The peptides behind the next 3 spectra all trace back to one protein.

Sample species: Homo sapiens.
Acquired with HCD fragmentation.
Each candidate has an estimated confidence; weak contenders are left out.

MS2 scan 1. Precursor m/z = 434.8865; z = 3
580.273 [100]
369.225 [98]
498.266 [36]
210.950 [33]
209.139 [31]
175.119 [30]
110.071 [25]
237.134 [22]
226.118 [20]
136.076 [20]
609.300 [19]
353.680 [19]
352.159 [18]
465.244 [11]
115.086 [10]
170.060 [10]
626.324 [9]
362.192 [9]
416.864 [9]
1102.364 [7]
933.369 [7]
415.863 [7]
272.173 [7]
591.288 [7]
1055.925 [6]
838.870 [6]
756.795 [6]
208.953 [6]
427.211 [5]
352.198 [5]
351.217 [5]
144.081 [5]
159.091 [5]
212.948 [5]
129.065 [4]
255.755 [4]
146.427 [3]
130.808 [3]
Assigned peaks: 110.071 -> H immonium; 175.119 -> y1; 209.139 -> a2; 226.118 -> internal PQ; 237.134 -> b2; 272.173 -> y2; 352.159 -> b3; 352.198 -> y3-NH3; 353.680 -> y6-NH3²⁺; 362.192 -> y6²⁺; 369.225 -> y3; 465.244 -> b4; 498.266 -> y4; 580.273 -> b5; 609.300 -> y5-NH3; 626.324 -> y5
Top candidate: HVDLDPQEPPR [confident, 99%]

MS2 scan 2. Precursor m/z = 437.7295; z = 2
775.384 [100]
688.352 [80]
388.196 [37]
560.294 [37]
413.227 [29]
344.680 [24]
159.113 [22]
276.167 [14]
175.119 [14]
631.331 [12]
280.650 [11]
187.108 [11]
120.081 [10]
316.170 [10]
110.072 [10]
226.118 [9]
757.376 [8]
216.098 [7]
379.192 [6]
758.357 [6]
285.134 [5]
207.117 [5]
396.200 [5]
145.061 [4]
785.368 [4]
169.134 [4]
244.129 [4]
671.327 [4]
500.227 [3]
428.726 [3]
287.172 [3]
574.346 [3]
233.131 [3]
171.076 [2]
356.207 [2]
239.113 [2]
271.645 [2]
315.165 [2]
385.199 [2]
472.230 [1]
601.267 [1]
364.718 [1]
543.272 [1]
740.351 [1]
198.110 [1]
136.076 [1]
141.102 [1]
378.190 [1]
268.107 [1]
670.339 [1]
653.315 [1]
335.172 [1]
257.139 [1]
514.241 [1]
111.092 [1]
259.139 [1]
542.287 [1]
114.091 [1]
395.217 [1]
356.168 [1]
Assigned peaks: 110.072 -> H immonium; 120.081 -> F immonium; 145.061 -> internal SG; 159.113 -> a2; 175.119 -> y1; 187.108 -> b2; 216.098 -> internal SGA; 226.118 -> b3-H2O; 239.113 -> internal HT; 244.129 -> b3; 257.139 -> internal FH-CO; 259.139 -> y2-NH3; 271.645 -> y4-H2O²⁺; 276.167 -> y2; 280.650 -> y4²⁺; 285.134 -> internal FH; 287.172 -> a4; 315.165 -> b4; 316.170 -> y5²⁺; 344.680 -> y6²⁺; 379.192 -> y7-H2O²⁺; 388.196 -> y7²⁺; 395.217 -> y3-H2O; 396.200 -> y3-NH3; 413.227 -> y3; 428.726 -> prec-H2O²⁺; 542.287 -> y4-H2O; 543.272 -> y4-NH3; 560.294 -> y4; 631.331 -> y5; 670.339 -> y6-H2O; 671.327 -> y6-NH3; 688.352 -> y6; 757.376 -> y7-H2O; 758.357 -> y7-NH3; 775.384 -> y7
Top candidate: VSGAFHTR [confident, 99%]

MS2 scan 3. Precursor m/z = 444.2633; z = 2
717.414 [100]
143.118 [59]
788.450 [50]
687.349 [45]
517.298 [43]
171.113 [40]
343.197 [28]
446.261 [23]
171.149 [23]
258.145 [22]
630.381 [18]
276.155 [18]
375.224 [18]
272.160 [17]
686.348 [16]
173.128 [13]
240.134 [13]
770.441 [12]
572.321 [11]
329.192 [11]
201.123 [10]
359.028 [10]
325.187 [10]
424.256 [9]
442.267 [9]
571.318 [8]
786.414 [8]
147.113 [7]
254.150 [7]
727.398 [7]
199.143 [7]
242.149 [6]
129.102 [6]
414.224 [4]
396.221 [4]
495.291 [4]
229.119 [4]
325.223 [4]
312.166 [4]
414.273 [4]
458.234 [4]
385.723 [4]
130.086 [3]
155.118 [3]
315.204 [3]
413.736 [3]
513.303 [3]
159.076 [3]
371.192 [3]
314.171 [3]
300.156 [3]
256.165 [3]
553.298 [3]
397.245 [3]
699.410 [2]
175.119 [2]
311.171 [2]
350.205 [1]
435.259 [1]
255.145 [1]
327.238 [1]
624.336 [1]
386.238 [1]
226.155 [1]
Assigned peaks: 129.102 -> y1-H2O; 130.086 -> y1-NH3; 143.118 -> a2; 147.113 -> y1; 159.076 -> internal AS; 171.113 -> b2; 173.128 -> internal SL-CO; 201.123 -> internal SL; 229.119 -> internal VE; 240.134 -> b3-H2O; 242.149 -> internal AAV; 254.150 -> internal ASL-H2O; 256.165 -> internal LAA; 258.145 -> b3; 272.160 -> internal ASL; 276.155 -> y2; 300.156 -> internal AVE; 343.197 -> internal ASLA; 350.205 -> y7-H2O²⁺; 371.192 -> internal AAVE; 375.224 -> y3; 385.723 -> y8-H2O²⁺; 414.273 -> a5; 424.256 -> b5-H2O; 435.259 -> prec-H2O²⁺; 442.267 -> b5; 446.261 -> y4; 495.291 -> b6-H2O; 513.303 -> b6; 517.298 -> y5; 630.381 -> y6; 699.410 -> y7-H2O; 717.414 -> y7; 770.441 -> y8-H2O; 788.450 -> y8
Top candidate: VASLAAVEK [confident, 99%]

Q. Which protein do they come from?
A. Malonyl-CoA-acyl carrier protein transacylase, mitochondrial (MCAT, Q8IVS2).

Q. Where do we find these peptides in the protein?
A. VASLAAVEK (126-134), VSGAFHTR (265-272), HVDLDPQEPPR (380-390).

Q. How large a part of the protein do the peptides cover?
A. 7% of the protein: 28 of 390 residues.